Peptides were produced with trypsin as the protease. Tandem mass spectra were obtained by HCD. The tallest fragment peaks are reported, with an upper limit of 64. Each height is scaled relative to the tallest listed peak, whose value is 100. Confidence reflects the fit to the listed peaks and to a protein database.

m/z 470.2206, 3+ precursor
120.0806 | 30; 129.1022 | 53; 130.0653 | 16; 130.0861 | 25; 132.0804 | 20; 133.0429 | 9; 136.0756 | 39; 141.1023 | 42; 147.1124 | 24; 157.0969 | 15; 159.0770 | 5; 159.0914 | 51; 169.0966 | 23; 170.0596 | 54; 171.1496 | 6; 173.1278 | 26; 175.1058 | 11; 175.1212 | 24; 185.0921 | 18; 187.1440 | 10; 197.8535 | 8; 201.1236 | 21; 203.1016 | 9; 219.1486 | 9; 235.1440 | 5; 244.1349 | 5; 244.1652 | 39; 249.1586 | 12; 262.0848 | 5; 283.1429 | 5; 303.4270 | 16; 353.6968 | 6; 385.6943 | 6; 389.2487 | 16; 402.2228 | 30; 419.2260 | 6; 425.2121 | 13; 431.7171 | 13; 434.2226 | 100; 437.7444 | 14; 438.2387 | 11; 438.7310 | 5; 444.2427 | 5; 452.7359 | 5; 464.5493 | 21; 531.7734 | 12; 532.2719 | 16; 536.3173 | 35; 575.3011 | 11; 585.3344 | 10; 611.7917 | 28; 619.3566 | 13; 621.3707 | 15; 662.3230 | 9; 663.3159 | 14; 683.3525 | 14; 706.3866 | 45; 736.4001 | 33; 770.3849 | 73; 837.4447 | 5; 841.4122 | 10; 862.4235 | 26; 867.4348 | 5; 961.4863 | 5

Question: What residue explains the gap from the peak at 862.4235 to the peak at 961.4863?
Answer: Subtraction gives 99.0628, which matches the residue mass of valine (V) (99.0684).

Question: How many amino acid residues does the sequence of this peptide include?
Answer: Its length is 11 residues.

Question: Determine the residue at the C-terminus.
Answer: Lysine, symbol K.

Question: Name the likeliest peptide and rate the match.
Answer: WC(+57.02)TVSDKEQQK (high, 99%)

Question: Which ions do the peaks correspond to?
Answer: y1-H2O = 129.1022; y1-NH3 = 130.0861; imm C(cam) = 133.0429; y1 = 147.1124; imm W = 159.0914; y7 2+ = 431.7171; p-NH3 3+ = 464.5493; y9 2+ = 531.7734; y4 = 532.2719; y10 2+ = 611.7917; y7 = 862.4235; y8 = 961.4863

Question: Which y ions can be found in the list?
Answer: y1, y4, y7, y8, y9 and y10.

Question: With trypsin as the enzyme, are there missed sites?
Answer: 1; cleavage was missed after K7.

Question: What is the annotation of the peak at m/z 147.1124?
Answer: The signal at m/z 147.1124 corresponds to y1, namely the last residue (K), charge 1+.